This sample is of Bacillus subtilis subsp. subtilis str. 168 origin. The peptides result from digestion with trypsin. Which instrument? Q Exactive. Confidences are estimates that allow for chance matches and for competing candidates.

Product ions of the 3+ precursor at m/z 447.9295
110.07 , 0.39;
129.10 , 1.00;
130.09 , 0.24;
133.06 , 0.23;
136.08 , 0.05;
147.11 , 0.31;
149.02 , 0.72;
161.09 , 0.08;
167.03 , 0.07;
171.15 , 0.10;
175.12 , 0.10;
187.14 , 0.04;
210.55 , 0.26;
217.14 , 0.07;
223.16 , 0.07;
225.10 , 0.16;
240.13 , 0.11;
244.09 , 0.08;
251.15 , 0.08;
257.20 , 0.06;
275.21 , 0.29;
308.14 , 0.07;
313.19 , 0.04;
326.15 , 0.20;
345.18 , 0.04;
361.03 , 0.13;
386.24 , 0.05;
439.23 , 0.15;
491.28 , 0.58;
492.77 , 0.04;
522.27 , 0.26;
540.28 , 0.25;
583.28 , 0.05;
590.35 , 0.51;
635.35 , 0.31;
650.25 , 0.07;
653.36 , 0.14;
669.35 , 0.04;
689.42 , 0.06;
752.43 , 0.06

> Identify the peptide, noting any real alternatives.
TSHITIVVSEKK
Match probability: 99%
Competing matches: none

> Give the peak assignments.
110.07 = imm. H | 129.10 = y1-18 | 130.09 = y1-17 | 147.11 = y1 | 161.09 = a2 | 223.16 = internal HI-28 | 225.10 = internal SH | 251.15 = internal HI | 257.20 = y2-18 | 275.21 = y2 | 308.14 = b3-18 | 326.15 = b3 | 345.18 = internal SEK | 386.24 = y3-18 | 439.23 = b4 | 491.28 = y4 | 522.27 = b5-18 | 540.28 = b5 | 590.35 = y5 | 635.35 = b6-18 | 653.36 = b6 | 689.42 = y6 | 752.43 = b7

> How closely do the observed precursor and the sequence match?
A theoretical m/z of 447.9294 puts the error at +0.2 ppm.

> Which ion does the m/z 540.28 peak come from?
That peak, m/z 540.28, is b5: the first 5 residues (TSHIT), charge 1+.

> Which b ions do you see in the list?
b3, b4, b5, b6 and b7.